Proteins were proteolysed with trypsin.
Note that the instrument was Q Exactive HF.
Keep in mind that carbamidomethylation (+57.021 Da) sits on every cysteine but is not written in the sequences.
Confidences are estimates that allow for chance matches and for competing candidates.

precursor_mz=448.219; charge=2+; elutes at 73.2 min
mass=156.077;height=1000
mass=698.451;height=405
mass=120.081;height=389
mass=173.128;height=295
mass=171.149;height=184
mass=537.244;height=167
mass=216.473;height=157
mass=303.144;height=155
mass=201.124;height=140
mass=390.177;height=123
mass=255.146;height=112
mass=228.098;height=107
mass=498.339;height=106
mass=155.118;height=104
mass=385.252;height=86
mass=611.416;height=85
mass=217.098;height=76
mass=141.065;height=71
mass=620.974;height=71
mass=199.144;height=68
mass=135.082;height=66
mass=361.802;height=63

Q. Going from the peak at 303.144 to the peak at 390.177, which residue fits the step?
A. Spacing 87.033 -> serine (S), residue mass 87.032.

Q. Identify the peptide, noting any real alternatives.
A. {"GTSIFSFH": "99%"}

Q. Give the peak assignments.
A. 120.081 [imm. F]; 141.065 [b2-H2O]; 156.077 [y1]; 173.128 [int. SI-CO]; 201.124 [int. SI]; 228.098 [b3-H2O]; 303.144 [y2]; 390.177 [y3]; 537.244 [y4]

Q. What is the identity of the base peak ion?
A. m/z 156.077 = y1; the last residue (H), charge 1+.